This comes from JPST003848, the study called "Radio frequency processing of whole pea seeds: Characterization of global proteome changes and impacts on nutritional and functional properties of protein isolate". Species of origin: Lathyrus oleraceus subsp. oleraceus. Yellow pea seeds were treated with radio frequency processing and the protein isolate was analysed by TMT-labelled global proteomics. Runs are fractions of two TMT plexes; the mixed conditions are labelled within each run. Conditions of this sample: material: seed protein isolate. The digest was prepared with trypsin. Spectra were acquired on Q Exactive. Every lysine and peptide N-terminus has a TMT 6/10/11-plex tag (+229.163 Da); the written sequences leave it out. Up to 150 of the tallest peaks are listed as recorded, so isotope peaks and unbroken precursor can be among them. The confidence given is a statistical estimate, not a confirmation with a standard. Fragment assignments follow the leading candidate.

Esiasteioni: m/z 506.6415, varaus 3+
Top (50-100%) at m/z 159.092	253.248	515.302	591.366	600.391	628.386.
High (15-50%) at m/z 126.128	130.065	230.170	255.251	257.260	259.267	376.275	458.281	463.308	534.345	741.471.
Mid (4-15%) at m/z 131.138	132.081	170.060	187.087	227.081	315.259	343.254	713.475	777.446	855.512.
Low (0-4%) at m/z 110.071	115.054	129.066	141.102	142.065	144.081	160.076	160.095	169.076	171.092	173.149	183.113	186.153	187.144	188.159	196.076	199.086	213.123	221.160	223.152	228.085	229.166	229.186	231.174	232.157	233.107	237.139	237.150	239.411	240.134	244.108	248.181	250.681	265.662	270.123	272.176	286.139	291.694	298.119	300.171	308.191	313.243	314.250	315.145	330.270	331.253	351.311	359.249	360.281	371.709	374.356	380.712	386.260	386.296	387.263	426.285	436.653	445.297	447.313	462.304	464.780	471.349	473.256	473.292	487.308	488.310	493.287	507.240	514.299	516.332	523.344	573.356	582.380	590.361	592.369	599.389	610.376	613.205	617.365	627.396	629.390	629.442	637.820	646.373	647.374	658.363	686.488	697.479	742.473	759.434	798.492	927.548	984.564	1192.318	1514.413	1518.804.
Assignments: 126.13 -> reporter ion, 129.07 -> int GA, 131.14 -> reporter ion, 159.09 -> Imm-W, 160.10 -> Imm-W iso1, 223.15 -> y(2)-H2O++, 230.17 -> intact tag, 231.17 -> intact tag iso1, 232.16 -> y(2)++, 244.11 -> int WG, 272.18 -> int LW-CO, 286.14 -> int DGL, 300.17 -> int LW, 315.15 -> int WGA, 315.26 -> a(1), 343.25 -> b(1), 359.25 -> y(1)-NH3, 376.28 -> y(1), 380.71 -> y(5)-NH3++, 445.30 -> y(2)-H2O, 458.28 -> b(2), 463.31 -> y(2), 487.31 -> a(3), 488.31 -> a(3) iso1, 515.30 -> b(3), 516.33 -> y(3)-H2O, 534.35 -> y(3), 573.36 -> y(4)-H2O, 591.37 -> y(4), 592.37 -> y(4) iso1, 600.39 -> a(4), 610.38 -> b(4)-H2O, 628.39 -> b(4), 629.39 -> b(4) iso1, 713.48 -> a(5), 741.47 -> b(5), 742.47 -> b(5) iso1, 759.43 -> y(5)-H2O, 777.45 -> y(5), 927.55 -> b(6), 984.56 -> b(7)
Candidates: {"LDGLLWGASK": "99%"}
Mass error: +0.5 ppm | Cleavages seen: 9 of 9 | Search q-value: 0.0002 | Measured neutral mass: 1516.903 Da | Order not shown by the fragments: none